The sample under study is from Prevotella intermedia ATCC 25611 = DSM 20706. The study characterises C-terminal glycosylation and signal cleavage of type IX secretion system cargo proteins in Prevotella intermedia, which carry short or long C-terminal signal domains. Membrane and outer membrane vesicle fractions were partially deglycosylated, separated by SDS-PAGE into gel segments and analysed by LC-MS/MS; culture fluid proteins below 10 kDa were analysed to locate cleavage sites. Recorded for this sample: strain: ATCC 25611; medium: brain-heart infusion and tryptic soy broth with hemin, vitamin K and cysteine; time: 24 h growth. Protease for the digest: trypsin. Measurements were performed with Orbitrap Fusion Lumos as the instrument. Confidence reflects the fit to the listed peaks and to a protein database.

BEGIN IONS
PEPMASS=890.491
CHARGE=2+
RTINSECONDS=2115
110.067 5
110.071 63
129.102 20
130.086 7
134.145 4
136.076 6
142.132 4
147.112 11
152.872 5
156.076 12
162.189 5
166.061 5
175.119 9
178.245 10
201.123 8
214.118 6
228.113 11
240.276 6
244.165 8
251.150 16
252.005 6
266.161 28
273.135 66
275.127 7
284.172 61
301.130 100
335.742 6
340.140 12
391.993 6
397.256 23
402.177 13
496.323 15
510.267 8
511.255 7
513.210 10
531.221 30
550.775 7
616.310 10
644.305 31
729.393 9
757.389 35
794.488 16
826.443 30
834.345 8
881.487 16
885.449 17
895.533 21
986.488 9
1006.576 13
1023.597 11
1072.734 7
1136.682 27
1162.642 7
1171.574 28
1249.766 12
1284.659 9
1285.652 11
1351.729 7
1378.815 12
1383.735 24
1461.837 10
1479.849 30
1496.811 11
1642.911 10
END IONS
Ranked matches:
- HYTELIQTGGALVIHK, 99%
PTMs: none; Cleavages seen: 14 of 15; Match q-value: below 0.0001; Observed mass: 1778.967 Da
Labelled peaks: b(2) 301.130, a(2) 273.135, immonium H 110.071, y(2) 284.172, b(6) 757.389, b(5) 644.305, y(14) 1479.849, b(4) 531.221, y(2)-H2O 266.161, b(11) 1171.574, y(11) 1136.682, b(13) 1383.735, y(3) 397.256, y(9) 895.533, y(1)-H2O 129.102, b(7) 885.449, internal IH 251.150, y(8) 794.488, parent-H2O++ 881.487, y(4) 496.323, y(10)-NH3 1006.576, b(3) 402.177, y(13) 1378.815, y(12) 1249.766, b(14) 1496.811, y(10) 1023.597, y(1) 147.112, b(12) isotope 1285.652, y(15) 1642.911, b(4)-H2O 513.210, a(5) 616.310, y(14)-H2O 1461.837, b(8) 986.488, a(6) 729.393, b(12) 1284.659, b(10)++ 550.775, y(1)-NH3 130.086, immonium Y 136.076